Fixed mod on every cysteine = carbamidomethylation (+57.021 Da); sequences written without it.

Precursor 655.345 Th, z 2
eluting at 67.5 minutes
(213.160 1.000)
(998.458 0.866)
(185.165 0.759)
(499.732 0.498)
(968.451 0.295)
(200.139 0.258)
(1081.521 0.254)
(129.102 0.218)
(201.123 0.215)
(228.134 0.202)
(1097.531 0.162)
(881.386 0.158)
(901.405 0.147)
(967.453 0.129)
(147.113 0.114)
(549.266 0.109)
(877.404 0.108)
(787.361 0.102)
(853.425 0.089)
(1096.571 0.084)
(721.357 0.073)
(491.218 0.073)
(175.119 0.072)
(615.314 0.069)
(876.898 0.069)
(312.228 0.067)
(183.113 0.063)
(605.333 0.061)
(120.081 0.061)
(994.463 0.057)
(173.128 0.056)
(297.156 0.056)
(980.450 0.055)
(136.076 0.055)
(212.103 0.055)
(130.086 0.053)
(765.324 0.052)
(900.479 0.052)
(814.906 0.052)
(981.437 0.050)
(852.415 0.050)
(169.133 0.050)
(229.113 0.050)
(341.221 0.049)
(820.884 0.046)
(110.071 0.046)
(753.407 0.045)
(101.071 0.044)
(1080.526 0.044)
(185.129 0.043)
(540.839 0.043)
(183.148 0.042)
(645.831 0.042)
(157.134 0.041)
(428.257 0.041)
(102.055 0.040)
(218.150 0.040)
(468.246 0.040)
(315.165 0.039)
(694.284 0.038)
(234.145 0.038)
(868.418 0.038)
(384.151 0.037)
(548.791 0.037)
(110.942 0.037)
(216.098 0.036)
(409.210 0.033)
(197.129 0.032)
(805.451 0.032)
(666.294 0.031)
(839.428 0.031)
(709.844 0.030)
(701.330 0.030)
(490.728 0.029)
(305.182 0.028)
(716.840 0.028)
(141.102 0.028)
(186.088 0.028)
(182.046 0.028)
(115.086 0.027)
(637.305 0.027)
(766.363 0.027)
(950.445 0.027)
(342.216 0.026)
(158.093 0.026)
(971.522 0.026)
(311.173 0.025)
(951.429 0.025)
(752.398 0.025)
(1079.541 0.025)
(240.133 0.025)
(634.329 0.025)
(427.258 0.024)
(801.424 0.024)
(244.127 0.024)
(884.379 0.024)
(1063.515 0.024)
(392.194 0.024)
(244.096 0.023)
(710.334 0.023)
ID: VIVPNGDFYASK
Confidence: 99%
Source protein: Ribosome-associated translation inhibitor RaiA (raiA, A0A3E4L2F3)
Location: 58-69
Protein's organism: Bacteroides intestinalis
Residues the ladder does not order: V1-I2, G6-D7
Peaks accounted for:
147.113 → y1
234.145 → y2
305.182 → y3
468.246 → y4
615.314 → y5
787.361 → y7
901.405 → y8
998.458 → y9
499.732 → y9++
1097.531 → y10
549.266 → y10++
213.160 → b2
312.228 → b3
129.102 → y1-H2O
130.086 → y1-NH3
884.379 → y8-NH3
980.450 → y9-H2O
981.437 → y9-NH3
490.728 → y9-H2O++
491.218 → y9-NH3++
185.165 → a2
169.133 → VP-CO internal
197.129 → VP internal
212.103 → PN internal
311.173 → VPN internal
384.151 → PNGD internal
694.284 → PNGDFY internal
120.081 → imm(F)
136.076 → imm(Y)

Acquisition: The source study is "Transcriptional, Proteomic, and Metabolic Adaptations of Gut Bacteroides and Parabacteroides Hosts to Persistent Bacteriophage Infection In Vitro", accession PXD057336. Proteolytic enzyme: trypsin. Spectra were acquired by HCD fragmentation; the instrument was Orbitrap Exploris 480.